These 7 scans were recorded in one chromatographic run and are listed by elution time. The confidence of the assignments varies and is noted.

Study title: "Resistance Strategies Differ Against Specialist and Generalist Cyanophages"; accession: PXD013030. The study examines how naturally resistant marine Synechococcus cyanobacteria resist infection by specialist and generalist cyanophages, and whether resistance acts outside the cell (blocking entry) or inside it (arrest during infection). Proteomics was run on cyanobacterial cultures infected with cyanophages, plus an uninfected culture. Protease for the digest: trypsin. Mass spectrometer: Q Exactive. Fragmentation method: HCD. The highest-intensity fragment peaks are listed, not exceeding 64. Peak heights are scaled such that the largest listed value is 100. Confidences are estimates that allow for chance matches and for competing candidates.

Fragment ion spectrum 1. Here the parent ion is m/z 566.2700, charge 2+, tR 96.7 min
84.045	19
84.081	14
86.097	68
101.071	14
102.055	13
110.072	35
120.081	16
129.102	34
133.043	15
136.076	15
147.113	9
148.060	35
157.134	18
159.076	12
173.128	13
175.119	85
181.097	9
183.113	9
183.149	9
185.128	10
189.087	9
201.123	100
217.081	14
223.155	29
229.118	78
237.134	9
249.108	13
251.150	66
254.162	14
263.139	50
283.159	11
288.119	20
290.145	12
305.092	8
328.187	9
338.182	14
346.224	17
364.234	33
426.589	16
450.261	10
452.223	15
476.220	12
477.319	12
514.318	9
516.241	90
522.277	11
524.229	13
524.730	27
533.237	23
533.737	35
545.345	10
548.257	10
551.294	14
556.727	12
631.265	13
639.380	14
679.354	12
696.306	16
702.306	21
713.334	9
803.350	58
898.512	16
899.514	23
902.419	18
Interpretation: DLVTADPEDR at M+1 [very high]
Formula: C46H75N13O20
Explained peaks:
84.045,imm(E-H2O)
86.097,imm(L/I)
102.055,imm(E)
175.119,y1
201.123,a2
229.118,b2
288.119,internal TAD
290.145,y2
328.187,b3
516.241,y4
631.265,y5
702.306,y6
803.350,y7
902.419,y8

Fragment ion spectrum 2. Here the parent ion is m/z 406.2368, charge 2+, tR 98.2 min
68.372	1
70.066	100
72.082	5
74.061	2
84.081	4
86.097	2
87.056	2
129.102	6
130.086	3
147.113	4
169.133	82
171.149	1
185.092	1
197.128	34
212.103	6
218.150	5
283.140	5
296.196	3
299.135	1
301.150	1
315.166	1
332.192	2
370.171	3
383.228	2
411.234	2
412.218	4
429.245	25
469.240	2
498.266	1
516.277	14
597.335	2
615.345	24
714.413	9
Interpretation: PVVSPNAK [very high]
Formula: C36H62N10O11 | Cleavage: one end was not made by the enzyme
Explained peaks:
70.066,imm(P)
72.082,imm(V)
84.081,imm(K-NH3)
87.056,imm(N)
129.102,y1-H2O
130.086,y1-NH3
147.113,y1
169.133,a2
185.092,internal SP
197.128,b2
212.103,internal PN
218.150,y2
283.140,internal PNA
296.196,b3
299.135,internal SPN
315.166,y3-NH3
332.192,y3
370.171,internal SPNA
383.228,b4
411.234,y4-H2O
412.218,y4-NH3
429.245,y4
498.266,y5-H2O
516.277,y5
597.335,y6-H2O
615.345,y6
714.413,y7

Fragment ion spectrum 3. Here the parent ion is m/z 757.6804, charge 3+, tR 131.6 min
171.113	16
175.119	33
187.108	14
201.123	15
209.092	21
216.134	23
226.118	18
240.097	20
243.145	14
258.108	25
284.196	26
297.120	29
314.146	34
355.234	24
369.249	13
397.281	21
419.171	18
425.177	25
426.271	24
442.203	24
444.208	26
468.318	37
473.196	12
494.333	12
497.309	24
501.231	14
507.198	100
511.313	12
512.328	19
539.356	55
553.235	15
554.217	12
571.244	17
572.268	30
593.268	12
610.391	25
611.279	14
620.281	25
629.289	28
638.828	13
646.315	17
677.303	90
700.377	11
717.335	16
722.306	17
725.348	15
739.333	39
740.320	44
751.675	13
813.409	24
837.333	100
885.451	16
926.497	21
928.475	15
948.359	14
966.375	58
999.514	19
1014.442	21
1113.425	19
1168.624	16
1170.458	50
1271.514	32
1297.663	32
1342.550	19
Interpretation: NKDDVKEVATGFEC[Carbamidomethyl]GIGC[Carbamidomethyl]DR at M+1 [very high]
Formula: C92H148N28O35S2
Explained peaks:
171.113,internal VA
175.119,y1
226.118,b2-NH3
243.145,b2
419.171,y7(2+)
473.196,b4
507.198,y4
572.268,b5
620.281,y5
677.303,y6
751.675,prec-NH3(3+)
837.333,y7
928.475,b8
948.359,y8-H2O
966.375,y8
999.514,b9
1014.442,y18(2+)
1170.458,y10
1271.514,y11
1342.550,y12

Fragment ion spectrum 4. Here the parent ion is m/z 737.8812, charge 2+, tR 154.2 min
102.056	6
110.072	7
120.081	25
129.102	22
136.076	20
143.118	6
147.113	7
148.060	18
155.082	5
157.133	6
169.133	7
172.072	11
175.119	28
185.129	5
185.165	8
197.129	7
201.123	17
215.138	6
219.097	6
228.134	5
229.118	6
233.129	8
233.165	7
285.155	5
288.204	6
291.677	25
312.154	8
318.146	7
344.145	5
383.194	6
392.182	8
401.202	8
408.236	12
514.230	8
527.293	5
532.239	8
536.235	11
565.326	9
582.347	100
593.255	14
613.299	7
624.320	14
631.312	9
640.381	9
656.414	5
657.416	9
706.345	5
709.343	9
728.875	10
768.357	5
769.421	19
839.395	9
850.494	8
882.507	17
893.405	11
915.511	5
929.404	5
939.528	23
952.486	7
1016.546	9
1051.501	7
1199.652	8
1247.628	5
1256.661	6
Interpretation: LRDAALELGPYGAE [very high]
Formula: C65H103N17O22 | Cleavage: one end was not made by the enzyme
Explained peaks:
102.056,imm(E)
136.076,imm(Y)
148.060,y1
219.097,y2
318.146,internal GPY
527.293,b5
536.235,y5
593.255,y6
640.381,b6
706.345,y7
728.875,prec-H2O(2+)
769.421,b7
882.507,b8
939.528,b9
1199.652,b11
1256.661,b12

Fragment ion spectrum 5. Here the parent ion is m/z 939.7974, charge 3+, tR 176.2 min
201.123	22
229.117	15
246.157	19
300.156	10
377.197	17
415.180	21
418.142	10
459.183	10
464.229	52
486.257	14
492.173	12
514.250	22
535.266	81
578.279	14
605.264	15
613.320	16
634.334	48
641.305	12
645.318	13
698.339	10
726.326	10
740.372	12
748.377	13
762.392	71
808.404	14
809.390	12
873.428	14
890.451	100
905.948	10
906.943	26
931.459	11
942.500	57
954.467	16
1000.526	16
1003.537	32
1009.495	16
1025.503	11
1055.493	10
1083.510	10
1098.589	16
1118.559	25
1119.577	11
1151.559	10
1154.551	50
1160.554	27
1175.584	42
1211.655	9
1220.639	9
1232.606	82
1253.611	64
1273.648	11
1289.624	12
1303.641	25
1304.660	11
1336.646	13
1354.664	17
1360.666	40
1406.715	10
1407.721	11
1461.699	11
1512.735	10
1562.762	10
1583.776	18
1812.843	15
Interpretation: AAED[Methyl]VVFGHSEVTTGAGGDIQQVASMAR [low]; else AAE[Methyl]DVVFGHSEVTTGAGGDIQQVASMAR [very low]; else AAEDVVFGHSE[Methyl]VTTGAGGDIQQVASMAR [very low]
Explained peaks (best match):
201.123,internal VT
229.117,internal D[Methyl]V
246.157,y2
377.197,y3
464.229,y4
514.250,b10(2+)
535.266,y5
634.334,y6
762.392,y7
873.428,y8-NH3
890.451,y8
1003.537,y9
1083.510,b22-H2O(2+)
1118.559,y10
1175.584,y11
1232.606,y12
1303.641,y13
1360.666,y14
1461.699,y15
1562.762,y16

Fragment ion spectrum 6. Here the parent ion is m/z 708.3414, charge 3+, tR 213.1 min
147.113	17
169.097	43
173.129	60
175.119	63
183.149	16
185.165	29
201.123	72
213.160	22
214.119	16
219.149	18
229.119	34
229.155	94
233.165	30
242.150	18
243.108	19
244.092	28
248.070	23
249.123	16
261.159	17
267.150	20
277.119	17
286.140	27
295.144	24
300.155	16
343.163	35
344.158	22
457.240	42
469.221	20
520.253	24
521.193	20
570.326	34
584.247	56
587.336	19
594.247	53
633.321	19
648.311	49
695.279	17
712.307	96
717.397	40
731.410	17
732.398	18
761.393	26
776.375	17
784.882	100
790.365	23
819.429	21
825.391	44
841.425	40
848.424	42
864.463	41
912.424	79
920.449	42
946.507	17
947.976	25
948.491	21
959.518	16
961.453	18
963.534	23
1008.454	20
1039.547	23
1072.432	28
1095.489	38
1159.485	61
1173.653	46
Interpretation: LSQQIFFVSC[Carbamidomethyl]SLQDM[Oxidation]FR at M+1 [very high]
Formula: C94H144N24O28S2
Explained peaks:
173.129,a2
175.119,y1
201.123,b2
344.158,internal SQQ
457.240,b4
469.221,y3
520.253,y4-CH4SO
570.326,b5
584.247,y4
648.311,y5-CH4SO
695.279,y5-NH3
712.307,y5
717.397,b6
761.393,y6-CH4SO
825.391,y6
848.424,y7-CH4SO
864.463,b7
912.424,y7
946.507,b8-NH3
961.453,y15(2+)
963.534,b8
1008.454,y8-CH4SO
1095.489,y9-CH4SO
1159.485,y9

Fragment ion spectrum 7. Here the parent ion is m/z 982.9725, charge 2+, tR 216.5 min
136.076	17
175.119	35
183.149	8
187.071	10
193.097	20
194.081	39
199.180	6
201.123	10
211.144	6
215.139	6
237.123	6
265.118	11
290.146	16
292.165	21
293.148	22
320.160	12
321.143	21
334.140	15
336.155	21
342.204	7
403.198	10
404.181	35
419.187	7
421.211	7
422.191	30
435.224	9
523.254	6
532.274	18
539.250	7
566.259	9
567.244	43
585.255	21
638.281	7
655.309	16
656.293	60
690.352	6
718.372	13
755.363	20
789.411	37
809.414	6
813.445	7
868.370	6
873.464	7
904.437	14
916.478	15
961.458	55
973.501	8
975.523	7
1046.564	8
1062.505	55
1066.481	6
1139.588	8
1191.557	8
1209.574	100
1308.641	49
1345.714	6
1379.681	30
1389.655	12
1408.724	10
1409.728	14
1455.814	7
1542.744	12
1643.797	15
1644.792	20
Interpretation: [Carbamidomethyl]-YVTYATFTGDASVLEDR [moderate]
Explained peaks:
136.076,imm(Y)
175.119,y1
187.071,internal DA
193.097,a1
201.123,internal VT
237.123,internal TY-CO
265.118,internal TY
290.146,y2
292.165,a2
320.160,b2
336.155,internal TYA
342.204,internal VLE
403.198,b3-H2O
419.187,y3
421.211,b3
435.224,internal VTYA
532.274,y4
566.259,b4-H2O
655.309,b5
718.372,y6
789.411,y7
904.437,y8
961.458,y9
1062.505,y10
1191.557,y11-H2O
1209.574,y11